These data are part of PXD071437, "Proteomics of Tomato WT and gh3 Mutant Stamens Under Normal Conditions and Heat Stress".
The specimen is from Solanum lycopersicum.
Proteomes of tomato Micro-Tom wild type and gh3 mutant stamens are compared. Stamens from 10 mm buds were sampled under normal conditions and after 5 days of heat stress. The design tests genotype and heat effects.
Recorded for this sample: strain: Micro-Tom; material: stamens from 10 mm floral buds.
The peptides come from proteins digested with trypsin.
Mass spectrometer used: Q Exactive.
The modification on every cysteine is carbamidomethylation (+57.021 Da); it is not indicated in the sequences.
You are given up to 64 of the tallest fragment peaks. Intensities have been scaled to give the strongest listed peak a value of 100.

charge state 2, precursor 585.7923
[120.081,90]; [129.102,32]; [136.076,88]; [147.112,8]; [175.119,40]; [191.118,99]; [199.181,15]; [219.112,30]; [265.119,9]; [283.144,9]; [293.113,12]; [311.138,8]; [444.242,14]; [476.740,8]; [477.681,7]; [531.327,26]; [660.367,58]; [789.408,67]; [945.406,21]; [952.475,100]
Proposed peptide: AFYEEEVKR, 99%
Elemental formula: C53H79N13O17
Mass error: -1.4 ppm
Explained intensity: 87%
Bond coverage: 5 of 8
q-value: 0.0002
From protein: V-type proton ATPase subunit (LOC101264386, A0A3Q7IM60)
Position in protein: 292-300
Protein's organism: Solanum lycopersicum
Ion assignments:
[120.081,90] [imm(F)]; [129.102,32] [unassigned]; [136.076,88] [imm(Y)]; [147.112,8] [unassigned]; [175.119,40] [y1]; [191.118,99] [a2]; [199.181,15] [unassigned]; [219.112,30] [b2]; [265.119,9] [internal YE-CO]; [283.144,9] [internal FY-CO]; [293.113,12] [internal YE]; [311.138,8] [internal FY]; [444.242,14] [unassigned]; [476.740,8] [y7++]; [477.681,7] [unassigned]; [531.327,26] [y4]; [660.367,58] [y5]; [789.408,67] [y6]; [945.406,21] [unassigned]; [952.475,100] [y7]